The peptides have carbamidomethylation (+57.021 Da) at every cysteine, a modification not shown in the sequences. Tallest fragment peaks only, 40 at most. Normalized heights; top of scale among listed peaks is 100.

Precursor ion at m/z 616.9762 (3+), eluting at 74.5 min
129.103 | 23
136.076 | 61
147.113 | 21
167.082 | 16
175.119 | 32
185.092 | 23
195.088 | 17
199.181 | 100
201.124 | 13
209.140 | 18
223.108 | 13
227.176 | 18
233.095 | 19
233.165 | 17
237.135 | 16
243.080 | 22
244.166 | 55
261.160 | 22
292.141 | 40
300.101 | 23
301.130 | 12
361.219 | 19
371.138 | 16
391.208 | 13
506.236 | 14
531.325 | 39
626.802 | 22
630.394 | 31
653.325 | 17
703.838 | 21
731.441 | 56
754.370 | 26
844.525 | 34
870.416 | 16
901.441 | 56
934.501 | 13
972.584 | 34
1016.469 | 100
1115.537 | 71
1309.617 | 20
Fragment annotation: 175.119: y1 | 361.219: y3 | 653.325: y5 | 754.370: y6 | 901.441: y7 | 1016.469: y8 | 1115.537: y9 | 626.802: y10^2 | 1309.617: y11 | 703.838: y12^2 | 227.176: b2 | 199.181: a2 | 195.088: int. GH | 209.140: int. HV-CO | 237.135: int. HV | 292.141: int. PGH | 391.208: int. PGHV | 506.236: int. PGHVD | 136.076: imm Y
Best hit: LIDTPGHVDFTYEVSR [very high]
Calculated monoisotopic mass: 1847.9054 Da; Error: +0.8 ppm; Share of listed intensity explained: 57%; Protein: Elongation factor 4 (lepA, P65271); Neutral mass: 1847.907 Da; Order taken from the database: D3-T4, Y12-E13, V14-S15

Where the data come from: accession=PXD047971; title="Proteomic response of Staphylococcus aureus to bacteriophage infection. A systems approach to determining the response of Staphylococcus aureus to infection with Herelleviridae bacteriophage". Sample origin: Staphylococcus aureus. The sample: strain: SA191REV (sequence type 239); material: cells; medium: LB. Protease for the digest: trypsin. MS instrument: Q Exactive HF.